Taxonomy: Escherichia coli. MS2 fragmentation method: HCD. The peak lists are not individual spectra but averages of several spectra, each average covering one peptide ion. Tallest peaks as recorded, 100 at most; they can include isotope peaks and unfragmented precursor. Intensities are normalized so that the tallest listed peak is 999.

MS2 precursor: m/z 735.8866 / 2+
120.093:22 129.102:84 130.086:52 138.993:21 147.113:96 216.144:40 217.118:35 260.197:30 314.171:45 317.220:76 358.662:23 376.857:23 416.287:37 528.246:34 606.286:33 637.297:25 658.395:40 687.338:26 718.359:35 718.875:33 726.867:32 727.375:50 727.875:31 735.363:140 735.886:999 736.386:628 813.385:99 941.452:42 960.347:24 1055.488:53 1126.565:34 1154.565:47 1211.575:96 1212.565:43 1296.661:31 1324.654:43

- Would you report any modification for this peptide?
  No modifications to list.

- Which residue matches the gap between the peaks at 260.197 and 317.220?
  The interval measures 57.023 and matches glycine (G), residue mass 57.021.

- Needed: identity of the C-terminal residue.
  K (lysine).

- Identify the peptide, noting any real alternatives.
  LRGQNEDQNVGIK (99%)

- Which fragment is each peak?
  129.102 -> y1-H2O; 130.086 -> y1-NH3; 147.113 -> y1; 260.197 -> y2; 317.220 -> y3; 416.287 -> y4; 528.246 -> b9++; 606.286 -> b11++; 658.395 -> y6; 727.375 -> parent-NH3++; 727.875 -> parent-NH3++ isotope; 735.886 -> parent++; 736.386 -> parent++ isotope; 813.385 -> b7; 941.452 -> b8; 1055.488 -> b9; 1126.565 -> y10-H2O; 1154.565 -> b10; 1211.575 -> b11; 1212.565 -> b11 isotope; 1296.661 -> a12; 1324.654 -> b12